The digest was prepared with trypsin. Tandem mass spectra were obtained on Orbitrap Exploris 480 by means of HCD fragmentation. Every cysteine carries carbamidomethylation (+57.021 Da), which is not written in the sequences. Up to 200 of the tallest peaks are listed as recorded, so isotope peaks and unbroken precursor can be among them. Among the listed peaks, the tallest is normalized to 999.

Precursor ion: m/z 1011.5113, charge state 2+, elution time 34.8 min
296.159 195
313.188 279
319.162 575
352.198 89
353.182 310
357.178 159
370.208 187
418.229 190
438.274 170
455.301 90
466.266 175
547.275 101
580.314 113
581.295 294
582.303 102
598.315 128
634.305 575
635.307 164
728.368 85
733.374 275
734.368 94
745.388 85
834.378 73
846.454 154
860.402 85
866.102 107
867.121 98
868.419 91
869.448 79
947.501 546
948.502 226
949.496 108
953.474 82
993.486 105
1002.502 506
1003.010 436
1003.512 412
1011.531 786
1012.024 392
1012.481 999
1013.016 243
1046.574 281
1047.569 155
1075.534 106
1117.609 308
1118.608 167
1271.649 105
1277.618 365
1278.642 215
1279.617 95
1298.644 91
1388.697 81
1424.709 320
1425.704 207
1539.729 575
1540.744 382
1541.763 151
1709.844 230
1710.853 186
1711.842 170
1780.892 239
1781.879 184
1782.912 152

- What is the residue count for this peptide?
  Peptide length = 19 residues.

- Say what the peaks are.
  296.16  b3-NH3
313.19  b3
319.16  y3
352.20  b4-H2O
353.18  b4-NH3
357.18  int(AGLD)
370.21  b4
418.23  y4
466.27  b5-NH3
547.28  y5
580.31  b6-H2O
581.30  b6-NH3
582.30  b6-NH3 isotope
598.32  b6
634.31  y6
635.31  y6 isotope
728.37  b7-NH3
733.37  y7
745.39  b7
846.45  y8
947.50  y9
948.50  y9 isotope
1002.50  precursor-H2O^2+
1003.01  precursor-H2O^2+ isotope
1003.51  precursor-H2O^2+ 2nd isotope
1046.57  y10
1047.57  y10 isotope
1075.53  b10
1117.61  y11
1118.61  y11 isotope
1271.65  b12-H2O
1277.62  y12
1424.71  y13
1425.70  y13 isotope
1539.73  y14
1540.74  y14 isotope
1709.84  y16
1710.85  y16 isotope
1711.84  y16 2nd isotope
1780.89  y17

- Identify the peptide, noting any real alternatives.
  QLAGLDFCAVTLVSEVDGK
Reliability: 0.99
Other contenders: none